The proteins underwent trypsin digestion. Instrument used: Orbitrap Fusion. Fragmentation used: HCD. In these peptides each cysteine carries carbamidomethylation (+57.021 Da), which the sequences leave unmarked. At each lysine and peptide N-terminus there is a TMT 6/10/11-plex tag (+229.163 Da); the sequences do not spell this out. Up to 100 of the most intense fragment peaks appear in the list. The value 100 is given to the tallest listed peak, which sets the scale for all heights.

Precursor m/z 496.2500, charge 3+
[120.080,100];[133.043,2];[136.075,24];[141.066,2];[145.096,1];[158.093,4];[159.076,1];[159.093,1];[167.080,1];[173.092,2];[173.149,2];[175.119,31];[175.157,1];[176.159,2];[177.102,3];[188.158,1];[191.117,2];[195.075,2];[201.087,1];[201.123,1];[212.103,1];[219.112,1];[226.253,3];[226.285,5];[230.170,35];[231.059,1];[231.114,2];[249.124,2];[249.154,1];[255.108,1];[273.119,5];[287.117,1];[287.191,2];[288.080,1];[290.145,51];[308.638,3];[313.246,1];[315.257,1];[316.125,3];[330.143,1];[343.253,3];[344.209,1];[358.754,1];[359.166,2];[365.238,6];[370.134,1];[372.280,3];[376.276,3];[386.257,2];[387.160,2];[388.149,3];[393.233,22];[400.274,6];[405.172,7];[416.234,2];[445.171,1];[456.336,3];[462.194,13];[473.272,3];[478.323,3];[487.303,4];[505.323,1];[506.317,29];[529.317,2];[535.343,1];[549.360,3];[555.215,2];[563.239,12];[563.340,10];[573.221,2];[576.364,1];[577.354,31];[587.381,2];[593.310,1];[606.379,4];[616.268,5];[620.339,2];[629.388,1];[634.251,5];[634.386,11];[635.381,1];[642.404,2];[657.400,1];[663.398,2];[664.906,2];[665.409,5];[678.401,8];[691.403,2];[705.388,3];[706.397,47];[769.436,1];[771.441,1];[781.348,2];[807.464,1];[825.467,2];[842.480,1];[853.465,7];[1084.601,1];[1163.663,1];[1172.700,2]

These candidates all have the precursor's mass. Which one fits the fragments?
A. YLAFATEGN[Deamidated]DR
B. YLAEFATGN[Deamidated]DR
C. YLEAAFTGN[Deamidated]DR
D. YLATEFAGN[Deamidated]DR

The answer is B, YLAEFATGN[Deamidated]DR. Tally of matched b and y ions: 7 for A, 11 for B, 9 for C and 8 for D.

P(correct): 99%
Peak annotations: immonium F 120.08, immonium Y 136.08, int TG-H2O 141.07, int AT-CO 145.10, y1-NH3 158.09, int TG 159.08, int AT 173.09, y1 175.12, int FA-CO 191.12, int AE 201.09, int FA 219.11, intact tag 230.17, int N[Deamidated]D 231.06, y2-NH3 273.12, int GN[Deamidated]D 288.08, y2 290.15, y6-H2O²⁺ 308.64, a1 365.24, y3-H2O 387.16, y3-NH3 388.15, b1 393.23, y3 405.17, y4-NH3 445.17, y4 462.19, a2 478.32, b2 506.32, a3 549.36, y5 563.24, b3 577.35, y6-H2O 616.27, a4 678.40, b4 706.40, y7 781.35, a5 825.47, b5 853.47